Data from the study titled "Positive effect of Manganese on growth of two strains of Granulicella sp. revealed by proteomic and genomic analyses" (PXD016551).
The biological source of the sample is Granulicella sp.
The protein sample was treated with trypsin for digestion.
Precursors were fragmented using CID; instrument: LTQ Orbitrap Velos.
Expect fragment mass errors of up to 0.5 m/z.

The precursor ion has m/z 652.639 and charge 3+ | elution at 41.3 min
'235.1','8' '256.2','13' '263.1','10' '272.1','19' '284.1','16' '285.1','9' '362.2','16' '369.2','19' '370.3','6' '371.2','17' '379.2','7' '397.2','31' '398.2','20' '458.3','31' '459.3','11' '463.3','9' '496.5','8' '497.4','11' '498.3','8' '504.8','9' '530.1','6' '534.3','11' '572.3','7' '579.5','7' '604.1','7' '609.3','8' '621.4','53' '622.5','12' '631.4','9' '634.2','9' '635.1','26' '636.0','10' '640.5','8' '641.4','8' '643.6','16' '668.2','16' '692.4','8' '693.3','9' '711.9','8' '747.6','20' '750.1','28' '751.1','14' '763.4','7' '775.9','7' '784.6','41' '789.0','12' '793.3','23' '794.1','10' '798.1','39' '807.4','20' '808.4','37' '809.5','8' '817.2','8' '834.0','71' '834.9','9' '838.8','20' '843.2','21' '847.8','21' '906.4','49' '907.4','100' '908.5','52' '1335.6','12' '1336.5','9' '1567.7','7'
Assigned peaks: y2 +PR 272.1 | y3 +V 371.2 | y4 +S 458.3 | y5 +Y 621.4 | y8++ +EEE 504.8 | y12++ 711.9 | y13++ +A 747.6 | y14++ +T 798.1 | y15++ +V 847.8 | b2 +VY 263.1 | b3 +V 362.2 | b4 +T 463.3 | b5 +A 534.3 | b7 +DN 763.4 | b11++ 604.1 | b12 +E 1335.6 | b12++ 668.2 | b13++ +Y 750.1 | b14++ +S 793.3 | b15++ +V 843.2 | y14-H2O++ 789.0 | b6-H2O 631.4 | b10-H2O++ 530.1 | b14-H2O 1567.7 | b14-H2O++ 784.6 | b15-H2O++ 834.0 | a2 235.1 | y4 isotope 459.3 | y5 isotope 622.5 | b12 isotope 1336.5
Candidate: VYVTADNGQEEEYSVPR
How sure: 0.99
Not ruled out: -
Modifications: none
Formula: C84H126N22O32
Calculated mass: 1954.8908 Da
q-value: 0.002
Precursor neutral mass: 1954.895 Da
Order not shown by the fragments: V1-Y2, D6-N7, G8-Q9, P16-R17